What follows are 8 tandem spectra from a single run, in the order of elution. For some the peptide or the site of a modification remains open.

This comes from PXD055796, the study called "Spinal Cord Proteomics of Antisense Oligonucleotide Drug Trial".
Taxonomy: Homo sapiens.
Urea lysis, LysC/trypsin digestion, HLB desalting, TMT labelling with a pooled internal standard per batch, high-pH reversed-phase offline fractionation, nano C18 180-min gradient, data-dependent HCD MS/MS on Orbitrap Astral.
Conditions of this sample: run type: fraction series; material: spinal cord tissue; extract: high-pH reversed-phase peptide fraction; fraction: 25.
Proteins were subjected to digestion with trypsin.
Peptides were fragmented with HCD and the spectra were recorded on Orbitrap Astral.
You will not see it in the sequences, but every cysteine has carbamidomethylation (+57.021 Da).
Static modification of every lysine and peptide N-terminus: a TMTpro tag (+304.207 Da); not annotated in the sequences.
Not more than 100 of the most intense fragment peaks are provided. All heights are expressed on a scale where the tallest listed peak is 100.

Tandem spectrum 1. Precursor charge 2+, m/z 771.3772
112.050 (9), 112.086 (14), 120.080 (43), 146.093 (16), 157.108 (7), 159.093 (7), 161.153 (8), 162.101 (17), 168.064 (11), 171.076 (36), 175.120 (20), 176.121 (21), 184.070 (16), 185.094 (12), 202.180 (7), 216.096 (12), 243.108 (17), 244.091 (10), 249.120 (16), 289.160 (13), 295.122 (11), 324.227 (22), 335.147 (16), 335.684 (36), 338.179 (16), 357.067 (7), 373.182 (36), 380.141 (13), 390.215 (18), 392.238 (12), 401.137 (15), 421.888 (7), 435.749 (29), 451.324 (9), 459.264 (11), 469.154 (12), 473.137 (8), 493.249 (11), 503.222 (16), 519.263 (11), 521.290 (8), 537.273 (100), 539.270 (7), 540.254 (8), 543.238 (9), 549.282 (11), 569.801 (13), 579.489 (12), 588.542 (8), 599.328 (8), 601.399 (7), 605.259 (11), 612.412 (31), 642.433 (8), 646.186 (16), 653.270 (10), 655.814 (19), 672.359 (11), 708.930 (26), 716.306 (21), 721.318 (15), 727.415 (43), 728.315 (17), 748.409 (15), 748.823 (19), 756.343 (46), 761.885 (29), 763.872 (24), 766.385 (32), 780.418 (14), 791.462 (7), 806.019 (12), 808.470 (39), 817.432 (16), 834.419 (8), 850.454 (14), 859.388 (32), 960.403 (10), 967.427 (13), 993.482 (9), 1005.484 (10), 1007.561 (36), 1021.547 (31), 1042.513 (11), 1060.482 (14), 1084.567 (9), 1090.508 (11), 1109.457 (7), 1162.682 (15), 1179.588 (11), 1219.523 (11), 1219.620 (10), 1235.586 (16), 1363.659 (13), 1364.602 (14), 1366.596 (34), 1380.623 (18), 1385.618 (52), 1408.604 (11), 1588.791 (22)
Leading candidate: DEVNQDFTNR
How sure: firm, 98%
Formula: C58[13C]7H101N17[15N]2O24
Matched intensity: 18%
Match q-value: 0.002
Observed mass: 1540.740 Da
Peptide ends: one end was not made by the enzyme
Peak annotations: 112.09 = R-NH3 immonium | 120.08 = F immonium | 157.11 = y1-H2O+ | 175.12 = y1+ | 289.16 = y2+ | 373.18 = y3-NH3+ | 390.22 = y3+ | 519.26 = y4-H2O+ | 521.29 = a2+ | 537.27 = y4+ | 549.28 = b2+ | 993.48 = y8+ | 1005.48 = b6+ | 1235.59 = b8-H2O+

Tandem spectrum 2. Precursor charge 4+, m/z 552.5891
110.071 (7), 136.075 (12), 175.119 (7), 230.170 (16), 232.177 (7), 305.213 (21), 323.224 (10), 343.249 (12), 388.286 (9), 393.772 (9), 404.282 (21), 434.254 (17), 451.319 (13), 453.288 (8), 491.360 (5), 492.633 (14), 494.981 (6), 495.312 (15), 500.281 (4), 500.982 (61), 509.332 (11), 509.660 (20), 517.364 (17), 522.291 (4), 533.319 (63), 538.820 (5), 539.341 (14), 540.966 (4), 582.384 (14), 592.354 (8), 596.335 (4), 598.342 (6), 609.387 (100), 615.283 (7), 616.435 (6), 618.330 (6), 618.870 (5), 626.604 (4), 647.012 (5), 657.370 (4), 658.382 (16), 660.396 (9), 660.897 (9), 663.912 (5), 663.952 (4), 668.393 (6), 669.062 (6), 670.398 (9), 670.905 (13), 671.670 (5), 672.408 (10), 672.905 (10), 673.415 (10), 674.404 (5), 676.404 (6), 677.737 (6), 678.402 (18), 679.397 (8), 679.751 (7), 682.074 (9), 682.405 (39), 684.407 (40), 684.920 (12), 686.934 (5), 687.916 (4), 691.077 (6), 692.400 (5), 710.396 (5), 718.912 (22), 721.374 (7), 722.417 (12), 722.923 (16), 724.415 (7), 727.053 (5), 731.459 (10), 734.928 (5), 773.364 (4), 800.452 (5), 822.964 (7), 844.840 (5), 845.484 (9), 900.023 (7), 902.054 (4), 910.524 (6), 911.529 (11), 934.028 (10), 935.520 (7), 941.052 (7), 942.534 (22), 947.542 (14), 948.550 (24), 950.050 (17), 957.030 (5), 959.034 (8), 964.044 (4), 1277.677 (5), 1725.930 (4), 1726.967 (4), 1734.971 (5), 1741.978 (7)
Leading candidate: VIVDKYRDGTK isolated at M+1
How sure: firm, 99%
Formula: C81[13C]21H171N19[15N]6O27
Matched intensity: 30%
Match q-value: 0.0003
Observed mass: 2206.327 Da (M+1 peak)
Peak annotations: 136.08 = Y immonium | 305.21 = whole tag | 404.28 = b1+ | 451.32 = y1+ | 492.63 = y7+++ | 494.98 = b7+++ | 495.31 = b7+++ 13C | 517.36 = b2+ | 522.29 = y6++ | 533.32 = b8+++ | 582.38 = b5++ | 592.35 = y3-NH3+ | 609.39 = y3+ | 616.44 = b3+ | 663.91 = b6++ | 724.42 = y4+ | 731.46 = b4+ | 845.48 = y9++

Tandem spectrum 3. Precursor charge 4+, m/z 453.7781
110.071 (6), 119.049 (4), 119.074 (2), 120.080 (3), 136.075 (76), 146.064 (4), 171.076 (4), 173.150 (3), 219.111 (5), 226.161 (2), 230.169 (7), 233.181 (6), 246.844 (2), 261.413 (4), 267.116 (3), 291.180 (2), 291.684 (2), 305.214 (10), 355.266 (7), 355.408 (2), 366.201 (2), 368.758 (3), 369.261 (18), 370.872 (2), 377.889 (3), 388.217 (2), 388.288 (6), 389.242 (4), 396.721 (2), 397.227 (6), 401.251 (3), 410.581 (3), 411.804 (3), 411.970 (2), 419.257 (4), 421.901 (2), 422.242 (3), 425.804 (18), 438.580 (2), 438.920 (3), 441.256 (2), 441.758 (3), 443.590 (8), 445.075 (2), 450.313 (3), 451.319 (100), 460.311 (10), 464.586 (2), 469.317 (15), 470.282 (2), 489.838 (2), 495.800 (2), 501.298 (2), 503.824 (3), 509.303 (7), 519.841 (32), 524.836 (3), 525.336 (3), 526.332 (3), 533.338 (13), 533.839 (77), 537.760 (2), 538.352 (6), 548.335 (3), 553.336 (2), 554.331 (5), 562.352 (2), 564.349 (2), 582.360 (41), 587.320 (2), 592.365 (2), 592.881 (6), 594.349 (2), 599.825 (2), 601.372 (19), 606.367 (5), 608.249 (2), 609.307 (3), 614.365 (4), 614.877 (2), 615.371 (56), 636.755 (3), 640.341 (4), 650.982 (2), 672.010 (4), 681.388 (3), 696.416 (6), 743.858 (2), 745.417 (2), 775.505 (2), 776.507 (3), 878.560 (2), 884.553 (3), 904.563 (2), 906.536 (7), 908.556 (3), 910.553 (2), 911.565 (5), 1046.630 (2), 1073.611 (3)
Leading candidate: KLSEYMK isolated at M+1
How sure: firm, 98%
Formula: C64[13C]21H142N12[15N]6O21S
Matched intensity: 58%
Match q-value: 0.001
Observed mass: 1811.083 Da (M+1 peak)
Peak annotations: 136.08 = Y immonium | 226.16 = y1++ | 291.68 = y2++ | 305.21 = whole tag | 369.26 = b1++ | 425.80 = b2++ | 451.32 = y1+ | 460.31 = b3-H2O++ | 469.32 = b3++ | 524.84 = b4-H2O++ | 525.34 = b4-H2O++ 13C | 533.84 = b4++ | 564.35 = y2-H2O+ | 582.36 = y2+ | 606.37 = b5-H2O++ | 615.37 = b5++ | 745.42 = y3+

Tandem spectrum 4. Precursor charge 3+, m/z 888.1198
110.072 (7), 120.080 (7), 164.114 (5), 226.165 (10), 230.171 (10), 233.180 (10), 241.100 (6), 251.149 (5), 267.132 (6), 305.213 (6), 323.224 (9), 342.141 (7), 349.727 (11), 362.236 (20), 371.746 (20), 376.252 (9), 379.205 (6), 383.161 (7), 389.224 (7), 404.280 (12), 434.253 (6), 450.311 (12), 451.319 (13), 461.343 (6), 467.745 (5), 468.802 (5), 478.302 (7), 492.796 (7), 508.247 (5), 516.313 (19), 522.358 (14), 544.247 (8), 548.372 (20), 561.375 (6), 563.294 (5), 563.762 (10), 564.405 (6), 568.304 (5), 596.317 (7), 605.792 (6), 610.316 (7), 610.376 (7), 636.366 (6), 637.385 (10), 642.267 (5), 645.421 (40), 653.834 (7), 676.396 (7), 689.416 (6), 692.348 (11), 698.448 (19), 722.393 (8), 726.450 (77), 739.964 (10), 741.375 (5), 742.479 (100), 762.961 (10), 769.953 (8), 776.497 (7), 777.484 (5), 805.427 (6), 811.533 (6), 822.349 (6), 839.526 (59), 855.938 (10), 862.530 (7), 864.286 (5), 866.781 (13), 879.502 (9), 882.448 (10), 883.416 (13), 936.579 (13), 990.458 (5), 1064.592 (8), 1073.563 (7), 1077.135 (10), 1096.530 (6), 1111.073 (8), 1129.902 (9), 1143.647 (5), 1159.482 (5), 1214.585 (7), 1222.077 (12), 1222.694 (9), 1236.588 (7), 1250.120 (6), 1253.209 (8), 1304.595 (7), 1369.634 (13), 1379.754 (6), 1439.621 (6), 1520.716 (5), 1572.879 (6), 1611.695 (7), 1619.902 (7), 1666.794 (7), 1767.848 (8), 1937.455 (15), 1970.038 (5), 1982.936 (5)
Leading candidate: EEEIEVDSRVADNSFDAK isolated at M+1
How sure: fair, 65%
Observed mass: 2661.338 Da (M+1 peak)
Peak annotations: 120.08 = F immonium | 226.17 = y1++ | 305.21 = whole tag | 434.25 = b1+ | 451.32 = y1+ | 522.36 = y2+ | 563.29 = b2+ | 637.39 = y3+ | 692.35 = b3+ | 805.43 = b4+ | 855.94 = y13-NH3++ | 1970.04 = y15+

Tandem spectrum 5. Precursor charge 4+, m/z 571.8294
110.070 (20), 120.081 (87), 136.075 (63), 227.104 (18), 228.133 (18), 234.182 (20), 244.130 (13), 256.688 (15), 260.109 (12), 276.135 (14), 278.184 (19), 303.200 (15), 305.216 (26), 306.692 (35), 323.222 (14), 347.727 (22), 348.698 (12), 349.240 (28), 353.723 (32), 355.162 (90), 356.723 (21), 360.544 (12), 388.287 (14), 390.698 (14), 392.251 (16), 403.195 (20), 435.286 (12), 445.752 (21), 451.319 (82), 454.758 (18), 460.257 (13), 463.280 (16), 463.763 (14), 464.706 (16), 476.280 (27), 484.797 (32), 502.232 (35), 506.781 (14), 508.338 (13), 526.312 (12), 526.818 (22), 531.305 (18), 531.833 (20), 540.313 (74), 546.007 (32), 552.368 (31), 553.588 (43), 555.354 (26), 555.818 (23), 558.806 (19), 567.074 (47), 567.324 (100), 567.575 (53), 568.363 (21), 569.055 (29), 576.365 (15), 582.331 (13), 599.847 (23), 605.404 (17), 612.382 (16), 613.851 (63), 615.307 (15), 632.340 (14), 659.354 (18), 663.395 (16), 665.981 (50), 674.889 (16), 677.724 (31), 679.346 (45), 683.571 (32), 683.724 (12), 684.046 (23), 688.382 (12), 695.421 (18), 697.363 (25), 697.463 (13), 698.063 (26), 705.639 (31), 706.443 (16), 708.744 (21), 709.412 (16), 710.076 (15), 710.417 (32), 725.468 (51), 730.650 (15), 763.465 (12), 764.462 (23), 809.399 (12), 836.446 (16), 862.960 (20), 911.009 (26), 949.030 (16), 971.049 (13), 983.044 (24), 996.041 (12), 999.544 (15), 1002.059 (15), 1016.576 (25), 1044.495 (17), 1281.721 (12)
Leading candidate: LHGLPEQFLYGTATK isolated at M+1
How sure: firm, 99%
Formula: C94[13C]14H169N21[15N]4O28
Matched intensity: 43%
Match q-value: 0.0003
Observed mass: 2283.288 Da (M+1 peak)
Peak annotations: 110.07 = H immonium | 120.08 = F immonium | 136.08 = Y immonium | 278.18 = b2++ | 303.20 = y3-H2O++ | 305.22 = whole tag | 306.69 = b3++ | 353.72 = y4-H2O++ | 355.16 = int PEQ | 451.32 = y1+ | 463.76 = y6-H2O++ | 476.28 = b6++ | 502.23 = int PEQF | 531.31 = b7-H2O++ | 540.31 = b7++ | 552.37 = y2+ | 555.35 = b2+ | 567.07 = precursor-H2O++++ | 567.32 = precursor-NH3++++ | 567.58 = precursor-NH3++++ 13C | 605.40 = y3-H2O+ | 612.38 = b3+ | 613.85 = b8++ | 706.44 = y4-H2O+ | 725.47 = b4+ | 763.47 = y5-H2O+ | 764.46 = y5-NH3+

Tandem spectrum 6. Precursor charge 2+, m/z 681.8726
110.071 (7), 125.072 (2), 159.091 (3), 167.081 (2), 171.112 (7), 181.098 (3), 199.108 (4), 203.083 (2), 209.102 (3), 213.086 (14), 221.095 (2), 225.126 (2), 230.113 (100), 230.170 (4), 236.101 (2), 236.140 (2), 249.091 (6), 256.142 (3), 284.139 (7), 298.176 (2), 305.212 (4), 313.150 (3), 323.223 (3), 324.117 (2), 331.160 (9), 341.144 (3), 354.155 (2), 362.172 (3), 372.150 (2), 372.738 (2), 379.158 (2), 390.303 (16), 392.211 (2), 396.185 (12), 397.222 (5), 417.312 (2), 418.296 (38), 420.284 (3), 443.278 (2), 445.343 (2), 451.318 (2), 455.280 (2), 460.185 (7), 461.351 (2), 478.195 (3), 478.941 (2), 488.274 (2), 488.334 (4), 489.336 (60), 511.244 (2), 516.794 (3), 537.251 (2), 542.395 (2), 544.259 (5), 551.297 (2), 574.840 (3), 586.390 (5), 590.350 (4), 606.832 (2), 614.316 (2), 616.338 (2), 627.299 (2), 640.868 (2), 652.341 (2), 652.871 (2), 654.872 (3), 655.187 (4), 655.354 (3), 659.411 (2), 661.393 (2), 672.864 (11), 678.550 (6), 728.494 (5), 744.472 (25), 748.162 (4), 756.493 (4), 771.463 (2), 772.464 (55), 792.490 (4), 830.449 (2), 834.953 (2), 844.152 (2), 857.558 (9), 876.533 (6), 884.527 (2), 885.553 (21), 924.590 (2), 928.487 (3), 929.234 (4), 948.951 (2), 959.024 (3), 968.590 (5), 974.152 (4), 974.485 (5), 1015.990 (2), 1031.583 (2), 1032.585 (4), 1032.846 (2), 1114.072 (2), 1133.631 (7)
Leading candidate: IAPWIM(ox)TPN
How sure: firm, 99%
Formula: C57[13C]7H100N12[15N]2O16S
Matched intensity: 70%
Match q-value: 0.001
Observed mass: 1361.731 Da
Peptide ends: one end was not made by the enzyme
Peak annotations: 159.09 = W immonium | 171.11 = int TP-CO | 181.10 = int TP-H2O | 199.11 = int TP | 213.09 = y2-NH3+ | 221.10 = int M(ox)T-CO | 230.11 = y2+ | 249.09 = int M(ox)T | 256.14 = int PW-CO | 284.14 = int PW | 305.21 = whole tag | 313.15 = y3-H2O+ | 331.16 = y3+ | 362.17 = int IM(ox)T | 390.30 = a1+ | 397.22 = int PWI | 418.30 = b1+ | 460.19 = y4-H2O+ | 478.20 = y4+ | 489.34 = b2+ | 544.26 = int PWIM(ox) | 586.39 = b3+ | 672.86 = precursor-H2O++ | 744.47 = a4+ | 772.46 = b4+ | 857.56 = a5+ | 885.55 = b5+ | 968.59 = b6-CH4SO+ | 1032.59 = b6+ | 1133.63 = b7+

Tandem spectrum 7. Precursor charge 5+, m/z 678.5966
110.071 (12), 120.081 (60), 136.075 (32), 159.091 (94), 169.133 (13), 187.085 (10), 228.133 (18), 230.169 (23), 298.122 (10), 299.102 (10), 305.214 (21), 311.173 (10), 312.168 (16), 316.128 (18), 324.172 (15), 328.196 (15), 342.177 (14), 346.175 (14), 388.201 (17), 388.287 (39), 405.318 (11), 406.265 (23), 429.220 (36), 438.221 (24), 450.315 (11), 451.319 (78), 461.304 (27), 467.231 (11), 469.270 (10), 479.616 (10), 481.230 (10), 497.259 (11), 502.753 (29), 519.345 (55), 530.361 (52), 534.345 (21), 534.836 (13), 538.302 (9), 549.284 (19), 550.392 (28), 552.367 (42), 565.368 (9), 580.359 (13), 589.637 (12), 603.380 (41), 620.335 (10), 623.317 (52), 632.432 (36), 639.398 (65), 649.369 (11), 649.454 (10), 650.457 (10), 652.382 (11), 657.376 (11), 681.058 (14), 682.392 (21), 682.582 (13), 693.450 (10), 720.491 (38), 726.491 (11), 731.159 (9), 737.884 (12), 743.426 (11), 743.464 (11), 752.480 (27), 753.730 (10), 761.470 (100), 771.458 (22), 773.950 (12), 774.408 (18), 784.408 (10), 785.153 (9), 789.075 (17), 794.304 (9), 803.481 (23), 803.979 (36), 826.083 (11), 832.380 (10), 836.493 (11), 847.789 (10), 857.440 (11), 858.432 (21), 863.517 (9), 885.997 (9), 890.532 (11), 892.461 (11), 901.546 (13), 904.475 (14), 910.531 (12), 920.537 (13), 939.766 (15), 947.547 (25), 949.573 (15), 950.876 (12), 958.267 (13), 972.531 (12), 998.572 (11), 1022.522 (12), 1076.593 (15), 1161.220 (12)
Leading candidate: TILEWEPKPVNQVYTVQISTK isolated at M+3
How sure: firm, 98%
Formula: C138[13C]21H256N30[15N]6O43
Matched intensity: 36%
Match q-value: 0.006
Observed mass: 3387.947 Da (M+3 peak)
Peak annotations: 136.08 = Y immonium | 159.09 = W immonium | 305.21 = whole tag | 311.17 = int PVN | 342.18 = int VNQ | 406.27 = b1+ | 451.32 = y1+ | 519.35 = b2+ | 552.37 = y2+ | 632.43 = b3+ | 639.40 = y3+ | 743.46 = b4-H2O+ | 752.48 = y4+ | 761.47 = b4+ | 803.48 = b8++ | 803.98 = b8++ 13C | 863.52 = y5-NH3+ | 901.55 = b10++ | 947.55 = b5+ | 1076.59 = b6+

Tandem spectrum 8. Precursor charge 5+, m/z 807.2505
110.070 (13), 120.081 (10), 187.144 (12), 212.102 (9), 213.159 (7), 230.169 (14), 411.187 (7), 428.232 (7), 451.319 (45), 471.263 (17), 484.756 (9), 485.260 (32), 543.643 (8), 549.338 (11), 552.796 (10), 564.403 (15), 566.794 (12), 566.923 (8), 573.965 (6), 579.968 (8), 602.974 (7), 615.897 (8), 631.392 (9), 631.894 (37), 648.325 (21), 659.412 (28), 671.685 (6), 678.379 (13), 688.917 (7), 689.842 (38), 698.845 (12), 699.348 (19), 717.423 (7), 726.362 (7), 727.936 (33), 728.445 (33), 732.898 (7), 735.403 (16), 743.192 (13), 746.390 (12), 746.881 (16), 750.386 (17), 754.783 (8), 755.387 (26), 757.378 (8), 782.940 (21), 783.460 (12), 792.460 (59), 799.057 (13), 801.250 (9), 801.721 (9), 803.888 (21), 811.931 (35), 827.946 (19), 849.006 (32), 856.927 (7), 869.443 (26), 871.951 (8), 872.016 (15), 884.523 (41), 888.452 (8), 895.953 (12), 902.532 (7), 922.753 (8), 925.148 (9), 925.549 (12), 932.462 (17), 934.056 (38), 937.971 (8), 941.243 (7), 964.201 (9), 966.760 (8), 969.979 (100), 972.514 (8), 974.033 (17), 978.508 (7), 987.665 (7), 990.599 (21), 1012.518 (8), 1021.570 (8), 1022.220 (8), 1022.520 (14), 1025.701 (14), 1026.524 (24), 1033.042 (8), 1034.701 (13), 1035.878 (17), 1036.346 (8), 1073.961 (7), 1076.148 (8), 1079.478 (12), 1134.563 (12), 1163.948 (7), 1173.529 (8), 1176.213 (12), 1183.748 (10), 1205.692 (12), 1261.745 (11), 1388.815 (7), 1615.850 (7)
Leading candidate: MLEGPHYYTILDSGGIIVAIEHSSRPINVIK isolated at M+1
How sure: firm, 99%
Formula: C171[13C]14H298N42[15N]4O51S
Matched intensity: 52%
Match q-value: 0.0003
Observed mass: 4031.216 Da (M+1 peak)
Peak annotations: 110.07 = H immonium | 213.16 = int IV | 451.32 = y1+ | 485.26 = b6++ | 549.34 = b2+ | 564.40 = y2+ | 566.79 = b7++ | 615.90 = y8++ | 648.33 = b8++ | 659.41 = y9++ | 678.38 = b3+ | 689.84 = b9-H2O++ | 698.85 = b9++ | 699.35 = b9++ 13C | 727.94 = y10++ | 735.40 = b4+ | 746.39 = b10-H2O++ | 755.39 = b10++ | 783.46 = y11-H2O++ | 792.46 = y11++ | 811.93 = b11++ | 849.01 = y12++ | 869.44 = b12++ | 884.52 = y13++ | 925.55 = y14-NH3++ | 932.46 = b14-H2O++ | 934.06 = y14++ | 969.98 = b15++ | 990.60 = y15++ | 1021.57 = y25+++ | 1026.52 = b16++ | 1261.75 = y21++